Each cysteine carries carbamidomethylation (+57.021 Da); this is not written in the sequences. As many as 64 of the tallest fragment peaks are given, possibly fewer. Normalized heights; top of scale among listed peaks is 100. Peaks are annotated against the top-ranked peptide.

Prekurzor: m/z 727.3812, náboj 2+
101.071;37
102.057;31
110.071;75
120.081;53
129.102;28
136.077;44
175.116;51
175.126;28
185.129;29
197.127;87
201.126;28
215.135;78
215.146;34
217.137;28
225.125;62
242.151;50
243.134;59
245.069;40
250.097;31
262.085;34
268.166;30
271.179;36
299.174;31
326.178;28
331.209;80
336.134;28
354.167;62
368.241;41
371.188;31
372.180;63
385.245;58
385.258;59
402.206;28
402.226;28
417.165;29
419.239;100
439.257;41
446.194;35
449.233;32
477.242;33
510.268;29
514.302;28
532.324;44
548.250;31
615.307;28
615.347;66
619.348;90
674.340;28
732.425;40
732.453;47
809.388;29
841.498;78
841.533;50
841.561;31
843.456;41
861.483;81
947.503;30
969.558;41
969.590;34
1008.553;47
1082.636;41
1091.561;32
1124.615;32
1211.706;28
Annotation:
175.116	y1
419.239	y3
532.324	y4
619.348	y5
732.453	y6
861.483	y7
1008.553	y8
185.129	b2
299.174	b3
402.206	y3-NH3
843.456	y7-H2O
271.179	a3
102.057	immonium E
120.081	immonium F
Suggested sequence: IANM(ox)FELSLPFR
ID confidence: 0.99
Error: +3.0 ppm
Share of listed intensity explained: 25%
Bonds covered: 9 of 11
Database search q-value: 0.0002
Source protein: Dedicator of cytokinesis protein 7 (Dock7, Q8R1A4)
Protein positions: 1169-1180
Protein's organism: Mus musculus

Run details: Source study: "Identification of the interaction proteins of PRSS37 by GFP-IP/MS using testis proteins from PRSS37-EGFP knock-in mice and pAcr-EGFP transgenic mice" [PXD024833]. Biological source: Mus musculus. The study seeks interaction partners of the testis serine protease PRSS37. GFP immunoprecipitations from testis lysates of PRSS37-EGFP knock-in heterozygous mice (three) were compared with those from pAcr-EGFP transgenic mice (three), which served as negative controls for nonspecific binding to anti-GFP beads. Conditions of this sample: material: testis; genotype: PRSS37-EGFP knock-in heterozygous; extract: anti-GFP immunoprecipitation. The peptides come from proteins digested with trypsin. The mass spectrometer used for acquisition was TripleTOF 5600.